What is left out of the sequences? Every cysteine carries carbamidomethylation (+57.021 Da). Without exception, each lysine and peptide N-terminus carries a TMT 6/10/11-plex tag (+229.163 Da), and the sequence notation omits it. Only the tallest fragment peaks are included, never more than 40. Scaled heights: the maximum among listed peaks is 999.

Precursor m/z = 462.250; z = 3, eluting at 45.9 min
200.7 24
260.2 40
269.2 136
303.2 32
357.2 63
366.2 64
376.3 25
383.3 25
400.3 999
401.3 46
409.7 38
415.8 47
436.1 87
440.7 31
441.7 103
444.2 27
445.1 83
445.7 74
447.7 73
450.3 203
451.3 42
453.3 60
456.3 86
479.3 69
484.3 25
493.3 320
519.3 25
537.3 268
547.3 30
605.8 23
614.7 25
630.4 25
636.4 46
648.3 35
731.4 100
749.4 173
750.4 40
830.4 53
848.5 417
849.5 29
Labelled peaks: 200.7 (y4++), 269.2 (y5++), 303.2 (y3), 400.3 (y4), 401.3 (y4 iso1), 456.3 (precursor-H2O+++), 484.3 (b6-H2O++), 493.3 (b6++), 519.3 (a2), 537.3 (y5), 547.3 (b2), 605.8 (b9++), 630.4 (b3-H2O), 636.4 (y6), 648.3 (b3), 731.4 (b4-H2O), 749.4 (b4), 750.4 (b4 iso1), 830.4 (b5-H2O), 848.5 (b5), 849.5 (b5 iso1)
Peptide: MWTTVHPGAR (confidence 99%)
Modifications: only the fixed ones
Formula: C59[13C]4H98N17[15N]O15S
Calculated mass: 1383.7284 Da
Share of listed intensity explained: 71%
Cleavages seen: 7 of 9
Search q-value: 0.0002

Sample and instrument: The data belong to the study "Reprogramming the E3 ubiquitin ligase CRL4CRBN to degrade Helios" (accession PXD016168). Material from Homo sapiens was analysed. Sample conditions: run type: fraction series; strain: Jurkat; material: cells; health: T-cell acute lymphoblastic leukemia cell line; time: 4 hours; tmt channels: vehicle (DMSO) x3, ALV1 1 µM, ALV2 1 µM; fraction: 7. The digesting enzyme was trypsin. Acquired on Orbitrap Fusion Lumos with CID. Low-resolution MS/MS; allow 0.5 m/z on fragment masses.